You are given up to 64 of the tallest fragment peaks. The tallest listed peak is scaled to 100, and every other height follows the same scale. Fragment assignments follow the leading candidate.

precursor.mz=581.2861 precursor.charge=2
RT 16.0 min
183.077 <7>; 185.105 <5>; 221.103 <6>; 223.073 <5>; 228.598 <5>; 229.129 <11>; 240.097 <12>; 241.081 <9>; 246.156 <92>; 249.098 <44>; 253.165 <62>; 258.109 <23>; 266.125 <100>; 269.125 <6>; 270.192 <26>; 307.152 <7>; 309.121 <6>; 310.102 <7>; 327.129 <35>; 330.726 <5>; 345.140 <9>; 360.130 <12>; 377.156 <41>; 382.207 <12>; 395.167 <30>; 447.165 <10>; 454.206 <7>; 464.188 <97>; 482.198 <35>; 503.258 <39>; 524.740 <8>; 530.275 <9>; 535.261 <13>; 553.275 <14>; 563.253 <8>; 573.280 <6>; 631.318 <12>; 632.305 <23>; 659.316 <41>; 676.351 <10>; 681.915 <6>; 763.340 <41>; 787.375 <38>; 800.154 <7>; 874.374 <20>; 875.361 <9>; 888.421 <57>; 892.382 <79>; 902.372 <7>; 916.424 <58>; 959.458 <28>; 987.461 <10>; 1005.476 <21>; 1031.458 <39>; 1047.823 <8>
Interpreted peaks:
246.156 y2 +AR
503.258 y4 +QE
632.305 y5 +E
763.340 y6 +M
892.382 y7 +E
524.740 y8 2+ +R
270.192 b2 +IR
530.275 b4 +EM
659.316 b5 +E
787.375 b6 +Q
916.424 b7 +E
987.461 b8 +A
229.129 y2-NH3
874.374 y7-H2O
875.361 y7-NH3
1031.458 y8-NH3
253.165 b2-NH3
382.207 b3-NH3
631.318 a5
888.421 a7
959.458 a8
240.097 EQ-H2O internal
258.109 EQ internal
Proposed peptides:
  IREMEQEAR 0.99
Chemical formula: C46H80N16O17S
Calculated monoisotopic mass: 1160.5608 Da
Explained intensity: 56%
Backbone bonds with an ion: 8 of 8
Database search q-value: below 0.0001
Species: Leishmania mexicana
Precursor neutral mass: 1160.558 Da

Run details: Organism: Leishmania mexicana MHOM/GT/2001/U1103. Digested with trypsin. MS instrument: Q Exactive | fragmentation: HCD.